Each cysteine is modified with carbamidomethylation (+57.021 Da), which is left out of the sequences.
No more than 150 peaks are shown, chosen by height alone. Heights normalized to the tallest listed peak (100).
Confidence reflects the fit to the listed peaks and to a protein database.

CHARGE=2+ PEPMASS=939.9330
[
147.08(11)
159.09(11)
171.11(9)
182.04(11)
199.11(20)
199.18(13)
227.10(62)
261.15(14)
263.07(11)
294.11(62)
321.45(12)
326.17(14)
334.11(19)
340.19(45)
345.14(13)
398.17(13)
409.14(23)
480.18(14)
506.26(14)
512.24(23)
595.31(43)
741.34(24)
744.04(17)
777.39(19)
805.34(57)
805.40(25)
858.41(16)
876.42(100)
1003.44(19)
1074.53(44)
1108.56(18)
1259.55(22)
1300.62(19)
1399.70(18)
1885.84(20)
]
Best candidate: KFDEWVAPTPEVADM[Oxidation]Q
Probability: 99%
Modifications: oxidation on M15
Theoretical neutral mass: 1877.8506 Da
Explained intensity: 77%
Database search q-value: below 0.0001
From protein: Activating signal cointegrator 1 complex subunit 2 (Ascc2, Q91WR3)
Location: 101-116
Precursor neutral mass: 1877.851 Da
Stretches of unproven order: K1-V6, P8-T9, P10-E11
Peak labels: b7 = 876.42; int. PE = 227.10; y2 = 294.11; y7 = 805.34; b9 = 1074.53; int. PTPEVA = 595.31; b6 = 805.40; y7-64 = 741.34; y3 = 409.14; int. PEVAD = 512.24; int. PT = 199.11; b11 = 1300.62; int. ADM[Oxidation] = 334.11; a6 = 777.39; y9 = 1003.44; b12 = 1399.70; b7-18 = 858.41; int. PEV = 326.17; y4 = 480.18; y3-64 = 345.14; imm W = 159.09; y1 = 147.08; int. DM[Oxidation] = 263.07; int. VA = 171.11

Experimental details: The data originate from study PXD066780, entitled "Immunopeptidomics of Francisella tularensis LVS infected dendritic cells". The peptides under study were measured in the absence of a protease digestion step. Which instrument? Q Exactive.